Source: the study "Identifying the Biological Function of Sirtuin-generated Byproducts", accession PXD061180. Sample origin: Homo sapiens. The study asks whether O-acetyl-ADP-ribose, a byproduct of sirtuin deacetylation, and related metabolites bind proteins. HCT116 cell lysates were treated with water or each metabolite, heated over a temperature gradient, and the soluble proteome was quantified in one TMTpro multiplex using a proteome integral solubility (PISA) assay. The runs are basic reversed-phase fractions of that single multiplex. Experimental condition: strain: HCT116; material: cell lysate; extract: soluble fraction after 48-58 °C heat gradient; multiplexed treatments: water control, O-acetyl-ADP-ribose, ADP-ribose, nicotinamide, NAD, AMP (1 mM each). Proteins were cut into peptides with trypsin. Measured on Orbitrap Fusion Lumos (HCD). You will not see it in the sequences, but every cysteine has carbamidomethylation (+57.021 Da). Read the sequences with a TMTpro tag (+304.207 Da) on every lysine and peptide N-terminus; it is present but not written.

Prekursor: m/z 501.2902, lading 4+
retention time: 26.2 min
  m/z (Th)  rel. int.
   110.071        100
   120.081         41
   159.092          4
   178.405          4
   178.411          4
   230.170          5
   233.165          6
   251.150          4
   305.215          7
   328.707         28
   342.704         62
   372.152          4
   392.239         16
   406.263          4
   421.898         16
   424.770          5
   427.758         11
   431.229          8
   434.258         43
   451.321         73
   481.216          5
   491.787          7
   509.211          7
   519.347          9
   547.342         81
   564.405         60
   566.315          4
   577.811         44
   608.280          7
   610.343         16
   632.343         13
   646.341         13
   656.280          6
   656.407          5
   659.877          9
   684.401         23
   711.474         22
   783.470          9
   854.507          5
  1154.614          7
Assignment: ELHVAQGDHFIK
Confidence: 99%
Molecular formula: C79[13C]14H146N20[15N]4O24
Calculated monoisotopic mass: 2001.1293 Da
Explained intensity: 87%
From protein: Thioredoxin domain-containing protein 5 (TXNDC5, Q8NBS9)
Location: 200-211
Protein's organism: Homo sapiens
Observed mass: 2001.132 Da
Matched peaks: [(110.071, "immonium H"), (120.081, "immonium F"), (251.150, "int(LH)"), (305.215, "intact tag"), (342.704, "b3++"), (372.152, "int(AQGD)"), (392.239, "b4++"), (406.263, "a1"), (424.770, "y4++"), (427.758, "b5++"), (431.229, "b9+++"), (434.258, "b1"), (451.321, "y1"), (491.787, "b6++"), (519.347, "a2"), (547.342, "b2"), (564.405, "y2"), (566.315, "y7-NH3++"), (577.811, "b8++"), (610.343, "y8++"), (646.341, "b9++"), (656.407, "a3"), (659.877, "y9++"), (684.401, "b3"), (711.474, "y3"), (783.470, "b4"), (854.507, "b5"), (1154.614, "b8")]